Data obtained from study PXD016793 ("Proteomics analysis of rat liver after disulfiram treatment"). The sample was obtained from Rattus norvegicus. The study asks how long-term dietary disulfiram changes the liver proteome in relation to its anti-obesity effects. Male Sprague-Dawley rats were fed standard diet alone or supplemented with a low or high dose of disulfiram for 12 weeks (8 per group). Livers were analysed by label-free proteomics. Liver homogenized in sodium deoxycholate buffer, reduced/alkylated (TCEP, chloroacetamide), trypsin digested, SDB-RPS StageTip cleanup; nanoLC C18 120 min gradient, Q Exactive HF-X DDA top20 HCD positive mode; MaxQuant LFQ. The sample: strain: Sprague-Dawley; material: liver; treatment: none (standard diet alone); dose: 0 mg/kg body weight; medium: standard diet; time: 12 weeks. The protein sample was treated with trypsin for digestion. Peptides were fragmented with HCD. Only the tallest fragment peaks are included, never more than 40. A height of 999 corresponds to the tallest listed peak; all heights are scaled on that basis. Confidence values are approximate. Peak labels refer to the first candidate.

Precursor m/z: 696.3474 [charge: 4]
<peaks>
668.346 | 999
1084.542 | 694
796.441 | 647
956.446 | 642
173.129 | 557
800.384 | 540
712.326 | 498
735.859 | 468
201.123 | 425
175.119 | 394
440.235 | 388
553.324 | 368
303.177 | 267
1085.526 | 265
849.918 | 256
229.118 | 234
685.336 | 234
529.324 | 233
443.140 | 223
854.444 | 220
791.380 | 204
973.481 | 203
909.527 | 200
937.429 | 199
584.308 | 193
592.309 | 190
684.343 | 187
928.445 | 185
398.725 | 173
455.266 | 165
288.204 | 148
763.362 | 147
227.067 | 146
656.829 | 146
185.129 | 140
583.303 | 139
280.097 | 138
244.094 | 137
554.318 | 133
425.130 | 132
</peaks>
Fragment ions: [(175.12, "y1 +R"), (303.18, "y2 +Q"), (440.24, "y3 +H"), (553.32, "y4 +L"), (668.35, "y5 +D"), (796.44, "y6 +K"), (398.73, "y6^2"), (909.53, "y7 +I"), (455.27, "y7^2"), (584.31, "y9^2 +EE"), (685.34, "y11^2 +SD"), (735.86, "y12^2 +T"), (800.38, "y13^2 +E"), (849.92, "y14^2 +V"), (227.07, "b2 +[-18.0106]-ED"), (443.14, "b4 +ES"), (712.33, "b6 +IR"), (956.45, "b8 +PF"), (1084.54, "b9 +K"), (592.31, "b10^2 +V"), (656.83, "b11^2 +E"), (937.43, "b16^2"), (425.13, "b4-18"), (583.30, "b10-18^2"), (928.45, "a8"), (173.13, "internal SI-28"), (201.12, "internal SI"), (229.12, "internal VE"), (529.32, "internal RPFK")]
Top hit: [-18.0106]-EDESIRPFKVETSDEEIKDLHQR
Assignment confidence: likely
Also possible: none in contention